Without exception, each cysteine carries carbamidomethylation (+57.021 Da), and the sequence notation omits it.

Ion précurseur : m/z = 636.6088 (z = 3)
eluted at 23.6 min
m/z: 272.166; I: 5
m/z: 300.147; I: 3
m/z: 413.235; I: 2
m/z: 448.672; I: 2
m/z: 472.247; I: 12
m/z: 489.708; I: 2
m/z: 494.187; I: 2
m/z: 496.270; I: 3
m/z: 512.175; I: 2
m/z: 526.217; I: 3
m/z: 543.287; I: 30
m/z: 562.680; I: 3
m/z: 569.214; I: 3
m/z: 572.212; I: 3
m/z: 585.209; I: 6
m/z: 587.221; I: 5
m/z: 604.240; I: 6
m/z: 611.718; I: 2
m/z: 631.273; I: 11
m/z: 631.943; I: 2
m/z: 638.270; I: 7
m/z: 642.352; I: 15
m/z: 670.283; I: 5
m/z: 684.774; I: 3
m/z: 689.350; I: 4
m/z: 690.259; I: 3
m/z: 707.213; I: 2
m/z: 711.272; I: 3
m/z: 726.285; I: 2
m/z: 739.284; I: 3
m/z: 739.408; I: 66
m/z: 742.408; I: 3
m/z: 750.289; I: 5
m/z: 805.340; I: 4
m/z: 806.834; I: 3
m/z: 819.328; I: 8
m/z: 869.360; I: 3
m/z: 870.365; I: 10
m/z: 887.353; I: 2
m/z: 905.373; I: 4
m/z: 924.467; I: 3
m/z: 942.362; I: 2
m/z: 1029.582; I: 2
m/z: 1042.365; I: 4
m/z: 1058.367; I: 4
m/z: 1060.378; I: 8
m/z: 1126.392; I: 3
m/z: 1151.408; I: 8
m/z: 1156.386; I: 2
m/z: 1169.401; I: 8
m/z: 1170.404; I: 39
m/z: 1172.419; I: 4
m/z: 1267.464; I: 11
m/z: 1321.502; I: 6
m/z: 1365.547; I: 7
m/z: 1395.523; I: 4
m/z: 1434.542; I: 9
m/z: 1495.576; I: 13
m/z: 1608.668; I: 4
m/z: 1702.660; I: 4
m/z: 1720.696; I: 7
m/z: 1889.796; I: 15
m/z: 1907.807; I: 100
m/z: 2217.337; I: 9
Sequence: VAELTGNMDGQPVAAEPR, carrying an iron(III) ion in place of three protons (+52.911 Da) at an undetermined site
Reliability: 0.40
Alternative assignments: none
Precursor neutral mass: 1906.805 Da
Peak annotations:
b4 413.235
y4 472.247
b5-H2O 496.270
y5 543.287
y6 642.352
y14-H2O^2+ 739.284
y7 739.408
y16^2+ 869.360
b11-H2O 1151.408
b11 1169.401
b13 1365.547
y14 1495.576
y15 1608.668
y16-NH3 1720.696
precursor 1907.807

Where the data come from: The sample under study is from Periconia digitata. Mycelium ground in liquid nitrogen, sequential Tris/NaCl/urea/guanidine extraction, reduction, alkylation, trypsin digestion, C18 cleanup; nanoUHPLC timsTOF Pro PASEF DDA, Aurora C18 column, 57 min gradient. The sample: strain: Y3 (CNCM I-4278); material: mycelium. The digesting enzyme was trypsin. The experiment used timsTOF Pro as its mass spectrometer.